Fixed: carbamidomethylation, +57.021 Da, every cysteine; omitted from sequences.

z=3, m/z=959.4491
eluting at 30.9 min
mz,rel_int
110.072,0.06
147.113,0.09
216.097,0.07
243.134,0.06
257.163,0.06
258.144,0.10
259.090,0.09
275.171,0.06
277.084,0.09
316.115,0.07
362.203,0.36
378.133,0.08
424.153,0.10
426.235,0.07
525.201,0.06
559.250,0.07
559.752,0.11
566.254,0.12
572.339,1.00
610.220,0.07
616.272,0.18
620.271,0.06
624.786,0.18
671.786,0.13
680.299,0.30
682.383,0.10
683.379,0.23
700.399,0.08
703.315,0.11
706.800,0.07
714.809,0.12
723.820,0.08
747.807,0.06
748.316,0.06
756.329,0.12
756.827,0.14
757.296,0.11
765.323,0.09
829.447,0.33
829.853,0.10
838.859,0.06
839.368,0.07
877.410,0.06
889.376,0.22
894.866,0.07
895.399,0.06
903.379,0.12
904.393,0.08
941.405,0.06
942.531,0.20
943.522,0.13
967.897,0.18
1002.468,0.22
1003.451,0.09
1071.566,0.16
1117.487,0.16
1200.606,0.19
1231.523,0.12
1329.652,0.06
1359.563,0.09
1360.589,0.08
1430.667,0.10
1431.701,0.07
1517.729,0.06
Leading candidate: ADELHHGEIDNQSTEEEIEQPLSQK, probability 99%
Modified residues: none
Molecular formula: C119H186N34O49
Theoretical neutral mass: 2875.3108 Da
Precursor mass error: +5.1 ppm
Measured neutral mass: 2875.325 Da
Annotation: y1 (147.11); y2 (275.17); y3 (362.20); y5 (572.34); y6 (700.40); y7 (829.45); y8 (942.53); y9 (1071.57); y10 (1200.61); y11 (1329.65); y13 (1517.73); b3 (316.12); b5 (566.25); b6 (703.32); b8 (889.38); b9 (1002.47); b10 (1117.49); b10^2 (559.25); b11 (1231.52); b11^2 (616.27); b12^2 (680.30); b13^2 (723.82); b15^2 (838.86); b16^2 (903.38); b17^2 (967.90); y2-H2O (257.16); y2-NH3 (258.14); y6-H2O (682.38); y6-NH3 (683.38); b12-NH3^2 (671.79); b13-H2O^2 (714.81); b14-H2O^2 (765.32); b15-H2O^2 (829.85); b16-NH3^2 (894.87); int QS (216.10); int EL (243.13); int EE (259.09); int QPLS (426.24); immonium H (110.07); b15^2 13C (839.37)

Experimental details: The digestion used trypsin. Spectra from Q Exactive, fragmentation method HCD.